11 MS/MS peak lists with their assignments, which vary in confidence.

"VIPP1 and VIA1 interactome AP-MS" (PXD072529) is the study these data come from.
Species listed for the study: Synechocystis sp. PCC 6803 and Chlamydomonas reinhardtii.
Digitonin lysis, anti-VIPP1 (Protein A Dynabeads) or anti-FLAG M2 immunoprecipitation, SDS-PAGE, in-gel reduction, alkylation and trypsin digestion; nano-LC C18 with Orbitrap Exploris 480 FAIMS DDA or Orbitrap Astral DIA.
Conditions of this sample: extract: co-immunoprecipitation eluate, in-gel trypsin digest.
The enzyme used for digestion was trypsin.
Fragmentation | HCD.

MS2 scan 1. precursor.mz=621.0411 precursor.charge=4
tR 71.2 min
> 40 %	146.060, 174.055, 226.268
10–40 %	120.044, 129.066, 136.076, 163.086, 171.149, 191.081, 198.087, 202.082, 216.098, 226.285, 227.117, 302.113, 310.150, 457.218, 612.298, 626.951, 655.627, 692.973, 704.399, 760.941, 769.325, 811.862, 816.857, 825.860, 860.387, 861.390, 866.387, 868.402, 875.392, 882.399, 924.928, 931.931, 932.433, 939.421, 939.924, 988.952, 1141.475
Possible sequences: none found

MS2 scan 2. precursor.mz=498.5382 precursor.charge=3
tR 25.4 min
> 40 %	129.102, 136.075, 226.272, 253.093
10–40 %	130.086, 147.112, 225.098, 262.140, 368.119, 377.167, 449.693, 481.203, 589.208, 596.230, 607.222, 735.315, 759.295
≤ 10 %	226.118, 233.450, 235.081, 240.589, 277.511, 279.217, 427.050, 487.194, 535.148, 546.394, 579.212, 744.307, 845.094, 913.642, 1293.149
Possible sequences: unidentified

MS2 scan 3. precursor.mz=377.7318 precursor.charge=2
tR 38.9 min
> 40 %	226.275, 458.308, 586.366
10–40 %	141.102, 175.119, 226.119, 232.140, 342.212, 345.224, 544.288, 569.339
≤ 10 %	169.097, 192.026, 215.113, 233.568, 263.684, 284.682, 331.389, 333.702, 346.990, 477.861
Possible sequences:
1) APQLLGR [0.98]
What each peak is: 141.10 -> a2 | 169.10 -> b2 | 175.12 -> y1 | 215.11 -> y2-NH3 | 226.12 -> internal-PQ | 232.14 -> y2 | 333.70 -> y6-NH3++ | 342.21 -> y6++ | 345.22 -> y3 | 458.31 -> y4 | 569.34 -> y5-NH3 | 586.37 -> y5

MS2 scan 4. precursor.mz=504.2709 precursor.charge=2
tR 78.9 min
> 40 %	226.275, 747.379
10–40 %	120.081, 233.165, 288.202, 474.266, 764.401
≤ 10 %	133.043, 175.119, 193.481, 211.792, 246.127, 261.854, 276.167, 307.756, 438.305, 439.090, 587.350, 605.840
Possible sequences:
1) FIC(+57.02)IADLR [0.95]
Source protein: MPN domain-containing protein (CHLRE_01g016050v5, A0A2K3E5Q8)
What each peak is: 120.08 -> imm F | 133.04 -> imm C(cam) | 175.12 -> y1 | 233.17 -> a2 | 288.20 -> y2 | 474.27 -> y4 | 587.35 -> y5 | 747.38 -> y6

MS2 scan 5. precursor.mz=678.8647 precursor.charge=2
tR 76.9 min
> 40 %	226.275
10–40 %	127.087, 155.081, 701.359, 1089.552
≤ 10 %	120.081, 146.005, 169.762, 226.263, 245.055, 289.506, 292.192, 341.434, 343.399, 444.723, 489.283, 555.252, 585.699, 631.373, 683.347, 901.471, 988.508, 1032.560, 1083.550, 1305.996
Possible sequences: no reliable match

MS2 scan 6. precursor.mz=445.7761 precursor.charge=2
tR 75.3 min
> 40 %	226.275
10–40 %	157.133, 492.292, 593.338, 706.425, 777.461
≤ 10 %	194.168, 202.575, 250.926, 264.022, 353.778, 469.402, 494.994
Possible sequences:
1) LALTVAFR [0.98]
Source protein: Acyl-coenzyme A oxidase (CHLRE_11g467350v5, A0A2K3D821)
What each peak is: 157.13 -> a2 | 492.29 -> y4 | 593.34 -> y5 | 706.43 -> y6 | 777.46 -> y7

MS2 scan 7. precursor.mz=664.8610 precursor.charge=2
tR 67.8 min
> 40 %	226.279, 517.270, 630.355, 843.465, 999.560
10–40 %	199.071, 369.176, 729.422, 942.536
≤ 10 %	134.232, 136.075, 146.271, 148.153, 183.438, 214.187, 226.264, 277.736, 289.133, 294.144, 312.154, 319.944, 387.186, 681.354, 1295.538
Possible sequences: no reliable match

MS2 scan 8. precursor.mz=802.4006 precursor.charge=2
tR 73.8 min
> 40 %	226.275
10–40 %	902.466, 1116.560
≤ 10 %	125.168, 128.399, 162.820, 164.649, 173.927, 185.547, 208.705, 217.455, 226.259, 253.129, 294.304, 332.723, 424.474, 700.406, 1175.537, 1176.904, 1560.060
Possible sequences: unassigned

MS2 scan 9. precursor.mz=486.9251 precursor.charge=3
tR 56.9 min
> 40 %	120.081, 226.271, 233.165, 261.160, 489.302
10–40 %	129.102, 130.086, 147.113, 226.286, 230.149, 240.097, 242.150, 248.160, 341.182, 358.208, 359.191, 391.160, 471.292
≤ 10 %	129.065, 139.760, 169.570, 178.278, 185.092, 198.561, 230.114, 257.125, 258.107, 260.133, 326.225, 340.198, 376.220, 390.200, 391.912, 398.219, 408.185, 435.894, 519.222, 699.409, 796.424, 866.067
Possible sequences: none found

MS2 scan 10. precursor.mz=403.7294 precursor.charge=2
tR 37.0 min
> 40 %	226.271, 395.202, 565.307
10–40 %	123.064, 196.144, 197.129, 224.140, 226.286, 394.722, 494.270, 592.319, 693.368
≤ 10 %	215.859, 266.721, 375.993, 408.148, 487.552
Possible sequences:
1) LQAVGYR [0.90]
Source protein: Phosphodiesterase (CHLRE_03g204689v5, A0A2K3DZP3)
What each peak is: 224.14 -> b2-H2O | 394.72 -> precursor-H2O++ | 395.20 -> y3 | 494.27 -> y4 | 565.31 -> y5 | 693.37 -> y6

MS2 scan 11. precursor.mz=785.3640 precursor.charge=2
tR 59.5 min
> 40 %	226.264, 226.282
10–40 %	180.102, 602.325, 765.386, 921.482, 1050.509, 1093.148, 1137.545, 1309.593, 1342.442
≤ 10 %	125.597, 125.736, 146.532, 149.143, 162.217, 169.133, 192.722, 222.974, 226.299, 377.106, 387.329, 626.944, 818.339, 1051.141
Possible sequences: no confident match